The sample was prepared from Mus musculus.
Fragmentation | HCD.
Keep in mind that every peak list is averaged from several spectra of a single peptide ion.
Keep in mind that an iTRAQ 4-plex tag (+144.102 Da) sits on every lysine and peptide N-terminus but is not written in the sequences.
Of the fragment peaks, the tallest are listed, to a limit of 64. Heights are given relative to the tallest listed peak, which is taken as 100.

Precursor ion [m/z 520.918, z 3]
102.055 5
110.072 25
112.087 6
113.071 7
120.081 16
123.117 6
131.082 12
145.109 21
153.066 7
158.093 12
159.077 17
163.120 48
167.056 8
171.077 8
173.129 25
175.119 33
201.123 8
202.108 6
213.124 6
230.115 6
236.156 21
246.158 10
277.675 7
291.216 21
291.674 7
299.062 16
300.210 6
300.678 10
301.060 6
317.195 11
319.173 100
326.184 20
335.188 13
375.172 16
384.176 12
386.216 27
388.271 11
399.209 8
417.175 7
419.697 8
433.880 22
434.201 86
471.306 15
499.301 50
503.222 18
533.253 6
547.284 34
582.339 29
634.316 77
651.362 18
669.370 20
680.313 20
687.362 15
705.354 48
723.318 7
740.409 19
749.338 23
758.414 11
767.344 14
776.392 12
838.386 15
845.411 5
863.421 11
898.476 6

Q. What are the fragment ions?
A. 175.12 y1; 319.17 y3; 434.20 y4; 547.28 y5; 634.32 y6; 705.35 y7; 776.39 y8; 863.42 y9; 246.16 b1; 317.20 b2; 158.09 y1-NH3; 417.18 y4-NH3; 845.41 y9-H2O; 386.22 b3-H3PO4; 499.30 b4-H3PO4; 680.31 b5-H2O; 767.34 b6-H2O; 758.41 b7-H3PO4; 838.39 b7-H2O; 131.08 int(SA-CO); 159.08 int(SA); 173.13 int(SI-CO); 201.12 int(SI); 230.12 int(SAA); 112.09 immonium R-NH3; 145.11 whole tag

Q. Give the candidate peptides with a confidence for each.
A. TAS(+79.97)LTSAASIDGSR (high)

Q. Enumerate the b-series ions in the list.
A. b1 and b2.

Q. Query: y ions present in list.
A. y1, y3, y4, y5, y6, y7, y8 and y9.

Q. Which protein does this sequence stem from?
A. Protein NDRG2 (Ndrg2, Q9QYG0), residues 330 to 343.